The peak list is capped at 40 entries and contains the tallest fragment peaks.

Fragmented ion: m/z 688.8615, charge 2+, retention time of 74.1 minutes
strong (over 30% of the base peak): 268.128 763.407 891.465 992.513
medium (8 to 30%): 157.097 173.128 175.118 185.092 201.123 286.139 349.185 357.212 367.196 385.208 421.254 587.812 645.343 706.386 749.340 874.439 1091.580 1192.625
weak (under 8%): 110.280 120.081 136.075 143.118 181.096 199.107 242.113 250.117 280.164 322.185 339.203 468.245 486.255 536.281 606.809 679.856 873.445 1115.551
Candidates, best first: {"SPTVTQGGLDVFR": 0.99}
Molecular formula: C60H97N17O20; Monoisotopic mass: 1375.7096 Da; Mass error: -0.8 ppm; Intensity explained: 88%; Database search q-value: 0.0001; Neutral mass: 1375.708 Da; Order not shown by the fragments: G8-L9
What each peak is:
y9: 992.51
y7: 763.41
b3-H2O: 268.13
y8: 891.47
b3: 286.14
y10: 1091.58
a2: 157.10
b4-H2O: 367.20
b2: 185.09
y11: 1192.63
y3: 421.25
int(TV-CO): 173.13
y8-NH3: 874.44
y11-H2O²⁺: 587.81
y6: 706.39
b4: 385.21
a4: 357.21
y12²⁺: 645.34
y1: 175.12
int(TV): 201.12
b5-H2O: 468.25
b5: 486.26
y2: 322.19
F immonium: 120.08
prec-H2O²⁺: 679.86
int(PT): 199.11
int(PT-H2O): 181.10
y4: 536.28

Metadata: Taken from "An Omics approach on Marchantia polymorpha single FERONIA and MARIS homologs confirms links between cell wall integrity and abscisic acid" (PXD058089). Organism: Marchantia polymorpha. Conditions of this sample: run type: fraction series; material: thallus with rhizoids; pooled conditions: Tak-1, Tak-2, Mpfer-1, Mpmri-1; extract: strong cation exchange fractionation; fraction: SCX fraction 6. Proteins were digested with trypsin. Mass spectrometer: Q Exactive Plus. Fragmentation method: HCD.